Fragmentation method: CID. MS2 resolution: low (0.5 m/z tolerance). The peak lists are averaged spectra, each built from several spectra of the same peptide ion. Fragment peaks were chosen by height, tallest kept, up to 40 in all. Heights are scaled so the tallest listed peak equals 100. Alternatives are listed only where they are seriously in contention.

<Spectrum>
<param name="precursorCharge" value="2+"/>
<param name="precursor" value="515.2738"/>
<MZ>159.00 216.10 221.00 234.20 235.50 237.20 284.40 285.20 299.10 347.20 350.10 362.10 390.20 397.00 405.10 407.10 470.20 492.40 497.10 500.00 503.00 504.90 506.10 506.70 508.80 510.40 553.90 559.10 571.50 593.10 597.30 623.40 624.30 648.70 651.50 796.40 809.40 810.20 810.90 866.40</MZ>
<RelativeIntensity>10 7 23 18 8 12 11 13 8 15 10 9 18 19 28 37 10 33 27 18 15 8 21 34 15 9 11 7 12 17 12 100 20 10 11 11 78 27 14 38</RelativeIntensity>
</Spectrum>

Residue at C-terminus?
K, lysine.

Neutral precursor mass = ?
The value is 1028.533 Da, the product of (m/z − 1.00728) and 2.

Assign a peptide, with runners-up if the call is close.
YGWIYLSK
ID confidence: firm

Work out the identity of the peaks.
623.40 y5, 809.40 y6, 866.40 y7, 407.10 b3, 506.70 prec-H2O++, 405.10 y6++, 221.00 b2, 624.30 y5 13C, 234.20 y2, 347.20 y3, 796.40 b6, 159.00 imm W, 216.10 y2-H2O

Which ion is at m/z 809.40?
The ion at m/z 809.40 is y6, corresponding to the last 6 residues (WIYLSK), charge 1+.

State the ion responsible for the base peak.
The signal at m/z 623.40 corresponds to y5, namely the last 5 residues (IYLSK), charge 1+.

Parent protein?
Probable N-acetylglucosaminyl-phosphatidylinositol de-N-acetylase (gpi12, Q9HDW9), residues 230 to 237.

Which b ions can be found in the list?
b2, b3 and b6.